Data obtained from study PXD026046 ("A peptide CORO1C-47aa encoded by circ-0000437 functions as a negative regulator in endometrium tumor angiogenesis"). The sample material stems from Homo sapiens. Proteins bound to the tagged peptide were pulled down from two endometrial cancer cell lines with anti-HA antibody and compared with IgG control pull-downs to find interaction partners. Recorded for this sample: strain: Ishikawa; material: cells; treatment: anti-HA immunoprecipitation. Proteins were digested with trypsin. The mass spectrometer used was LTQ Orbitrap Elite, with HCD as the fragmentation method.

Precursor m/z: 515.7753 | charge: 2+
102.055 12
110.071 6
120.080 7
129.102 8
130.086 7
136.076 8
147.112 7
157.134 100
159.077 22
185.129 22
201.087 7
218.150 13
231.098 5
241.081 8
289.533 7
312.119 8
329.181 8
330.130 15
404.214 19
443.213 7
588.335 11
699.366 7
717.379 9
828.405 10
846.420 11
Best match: ALEEALE(cam)AK [90%]
Modified residues: carbamidomethylation on E7 | Theoretical neutral mass: 1029.5342 Da | Error: +1.8 ppm | Backbone bonds with an ion: 6 of 8 | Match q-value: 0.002 | Measured neutral mass: 1029.536 Da
Identified fragments: 102.055 is imm(E), 129.102 is y1-18, 130.086 is y1-17, 147.112 is y1, 157.134 is a2, 185.129 is b2, 201.087 is internal EA, 218.150 is y2, 312.119 is internal EEA-18, 330.130 is internal EEA, 404.214 is y3, 443.213 is b4, 588.335 is y5, 699.366 is y6-18, 717.379 is y6, 828.405 is y7-18, 846.420 is y7